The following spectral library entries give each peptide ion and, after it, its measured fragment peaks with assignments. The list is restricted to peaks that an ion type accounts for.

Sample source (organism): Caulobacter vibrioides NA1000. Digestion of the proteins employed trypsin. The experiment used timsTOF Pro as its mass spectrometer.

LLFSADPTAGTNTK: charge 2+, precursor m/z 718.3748
199.181 22 a2
227.173 115 b2
235.106 64 internal FS
306.145 36 internal FSA
330.179 55 internal LFS-H2O
348.193 19 internal LFS
362.203 20 y3
374.243 102 b3
419.226 69 internal LFSA
421.172 164 internal FSAD
433.280 22 a4
461.276 120 b4
463.251 54 y4
504.315 29 a5
514.296 25 b5-H2O
520.269 132 y5
532.311 106 b5
591.307 68 y6
596.283 31 y12-H2O++
629.327 57 b6-H2O
647.336 218 b6
652.832 30 y13-H2O++
692.355 58 y7
771.391 39 y8-H2O
772.382 42 y8-NH3
789.408 999 y8
886.431 35 y9-H2O
904.431 358 y9
916.485 30 b9
975.478 268 y10
1062.505 578 y11
1209.573 874 y12
1322.644 146 y13
Certainty: firm, 99%

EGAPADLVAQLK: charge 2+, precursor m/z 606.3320
388.252 17 y3
397.207 34 internal PADL
426.197 20 b5
513.301 17 y10++
523.213 98 b6-H2O
558.361 66 y5
671.444 72 y6
735.369 29 b8-H2O
786.472 192 y7
857.514 209 y8
954.564 999 y9
Certainty: firm, 99%

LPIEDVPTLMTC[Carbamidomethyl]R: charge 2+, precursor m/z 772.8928
324.229 27 b3
344.142 23 internal EDV
358.158 30 internal IED
436.191 18 y3
453.269 38 b4
455.210 63 internal PIED
554.279 89 internal PIEDV
567.238 66 y4
568.295 34 b5
639.371 50 a6
667.366 186 b6
763.896 35 precursor-H2O++
781.361 31 y6
878.420 305 y7
977.486 83 y8
1092.512 108 y9
1221.570 26 y10
1544.777 999 precursor
Certainty: firm, 99%

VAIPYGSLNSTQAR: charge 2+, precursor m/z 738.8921
381.248 11 b4
548.766 24 y10++
562.294 16 y5
676.335 41 y6
789.416 47 y7
876.452 40 y8
933.463 89 y9
1193.584 999 y11
1306.665 148 y12
Certainty: firm, 99%